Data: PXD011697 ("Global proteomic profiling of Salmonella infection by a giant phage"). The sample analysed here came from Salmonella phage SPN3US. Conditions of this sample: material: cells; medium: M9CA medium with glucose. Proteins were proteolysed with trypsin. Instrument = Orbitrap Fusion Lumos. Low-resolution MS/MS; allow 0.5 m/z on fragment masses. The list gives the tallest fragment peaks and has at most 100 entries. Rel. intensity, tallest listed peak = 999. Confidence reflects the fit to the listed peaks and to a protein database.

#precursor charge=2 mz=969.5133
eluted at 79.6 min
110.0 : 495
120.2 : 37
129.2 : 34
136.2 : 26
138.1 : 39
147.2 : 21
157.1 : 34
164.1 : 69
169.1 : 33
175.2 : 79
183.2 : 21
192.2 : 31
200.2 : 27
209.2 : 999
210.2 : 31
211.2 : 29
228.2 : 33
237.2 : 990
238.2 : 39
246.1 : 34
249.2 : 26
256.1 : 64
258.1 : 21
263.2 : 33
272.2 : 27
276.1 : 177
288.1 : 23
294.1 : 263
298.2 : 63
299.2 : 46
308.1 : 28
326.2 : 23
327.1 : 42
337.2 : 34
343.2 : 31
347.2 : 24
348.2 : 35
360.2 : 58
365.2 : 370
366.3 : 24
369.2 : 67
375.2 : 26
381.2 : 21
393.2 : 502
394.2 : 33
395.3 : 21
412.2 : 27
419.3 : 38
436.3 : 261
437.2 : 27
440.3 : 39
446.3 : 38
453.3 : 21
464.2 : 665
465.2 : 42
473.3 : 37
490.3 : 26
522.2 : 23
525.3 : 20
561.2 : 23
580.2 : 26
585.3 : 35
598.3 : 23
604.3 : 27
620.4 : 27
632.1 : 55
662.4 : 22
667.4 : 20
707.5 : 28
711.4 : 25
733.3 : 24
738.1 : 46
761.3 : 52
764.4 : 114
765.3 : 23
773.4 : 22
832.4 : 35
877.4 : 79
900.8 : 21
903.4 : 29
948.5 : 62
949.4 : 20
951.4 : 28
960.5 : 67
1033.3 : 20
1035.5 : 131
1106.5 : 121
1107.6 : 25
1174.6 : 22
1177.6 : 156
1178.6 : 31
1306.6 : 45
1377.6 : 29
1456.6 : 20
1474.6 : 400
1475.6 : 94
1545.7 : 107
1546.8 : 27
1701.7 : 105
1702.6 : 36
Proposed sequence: HVGVAPAEAASALGSFINAR
Conf.: high, 99%
Chemical formula: C85H136N26O26
Theoretical neutral mass: 1937.0119 Da
Explained intensity: 74%
Cleavages seen: 17 of 19
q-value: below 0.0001
Stretches of unproven order: H1-V2, A19-R20
Marked peaks: y1-H2O (157.1), a2 (209.2), b2 (237.2), y2 (246.1), b3-H2O (276.1), b3 (294.1), y3 (360.2), a4 (365.2), b4-H2O (375.2), b4 (393.2), b4+i (394.2), a5 (436.3), b5-H2O (446.3), b5 (464.2), b5+i (465.2), y4 (473.3), b6 (561.2), a7 (604.3), y5 (620.4), y6 (707.5), b8 (761.3), y7 (764.4), y7+i (765.3), y16^2 (773.4), b9 (832.4), y8 (877.4), b10 (903.4), y9 (948.5), y9+i (949.4), prec-H2O^2 (960.5), y10 (1035.5), y11 (1106.5), y11+i (1107.6), b13 (1174.6), y12 (1177.6), y12+i (1178.6), y13 (1306.6), y14 (1377.6), y15 (1474.6), y15+i (1475.6), y16 (1545.7), y16+i (1546.8), y18 (1701.7), y18+i (1702.6)